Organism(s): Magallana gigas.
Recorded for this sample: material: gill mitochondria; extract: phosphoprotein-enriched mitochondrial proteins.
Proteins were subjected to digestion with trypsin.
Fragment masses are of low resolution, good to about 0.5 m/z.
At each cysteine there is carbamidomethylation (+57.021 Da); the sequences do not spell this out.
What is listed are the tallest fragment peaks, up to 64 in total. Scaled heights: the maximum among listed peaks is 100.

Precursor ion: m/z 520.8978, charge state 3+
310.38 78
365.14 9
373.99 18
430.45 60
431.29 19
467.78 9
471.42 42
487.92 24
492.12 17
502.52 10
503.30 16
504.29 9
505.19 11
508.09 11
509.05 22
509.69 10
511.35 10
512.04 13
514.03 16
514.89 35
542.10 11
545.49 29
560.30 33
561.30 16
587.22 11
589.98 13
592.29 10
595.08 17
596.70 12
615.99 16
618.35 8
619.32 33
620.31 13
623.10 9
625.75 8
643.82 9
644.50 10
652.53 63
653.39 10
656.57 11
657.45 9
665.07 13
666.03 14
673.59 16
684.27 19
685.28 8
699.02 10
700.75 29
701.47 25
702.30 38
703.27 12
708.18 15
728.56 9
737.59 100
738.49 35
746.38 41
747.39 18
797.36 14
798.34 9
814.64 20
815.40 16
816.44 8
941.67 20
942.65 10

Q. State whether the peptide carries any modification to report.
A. The answer is no.

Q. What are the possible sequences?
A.
1) CPDVDDLWEFHK	99%

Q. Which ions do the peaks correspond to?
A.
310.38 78 unassigned
365.14 9 unassigned
373.99 18 unassigned
430.45 60 y6++
431.29 19 unassigned
467.78 9 unassigned
471.42 42 unassigned
487.92 24 y7++
492.12 17 unassigned
502.52 10 unassigned
503.30 16 unassigned
504.29 9 unassigned
505.19 11 unassigned
508.09 11 unassigned
509.05 22 unassigned
509.69 10 unassigned
511.35 10 unassigned
512.04 13 unassigned
514.03 16 unassigned
514.89 35 precursor-H2O+++
542.10 11 unassigned
545.49 29 y8++
560.30 33 y4
561.30 16 y4 isotope
587.22 11 b5
589.98 13 unassigned
592.29 10 unassigned
595.08 17 y9++
596.70 12 unassigned
615.99 16 unassigned
618.35 8 unassigned
619.32 33 unassigned
620.31 13 unassigned
623.10 9 unassigned
625.75 8 unassigned
643.82 9 unassigned
644.50 10 unassigned
652.53 63 y10++
653.39 10 unassigned
656.57 11 unassigned
657.45 9 unassigned
665.07 13 unassigned
666.03 14 unassigned
673.59 16 unassigned
684.27 19 unassigned
685.28 8 unassigned
699.02 10 unassigned
700.75 29 unassigned
701.47 25 unassigned
702.30 38 b6
703.27 12 b6 isotope
708.18 15 unassigned
728.56 9 unassigned
737.59 100 unassigned
738.49 35 unassigned
746.38 41 y5
747.39 18 y5 isotope
797.36 14 unassigned
798.34 9 unassigned
814.64 20 unassigned
815.40 16 unassigned
816.44 8 unassigned
941.67 20 unassigned
942.65 10 unassigned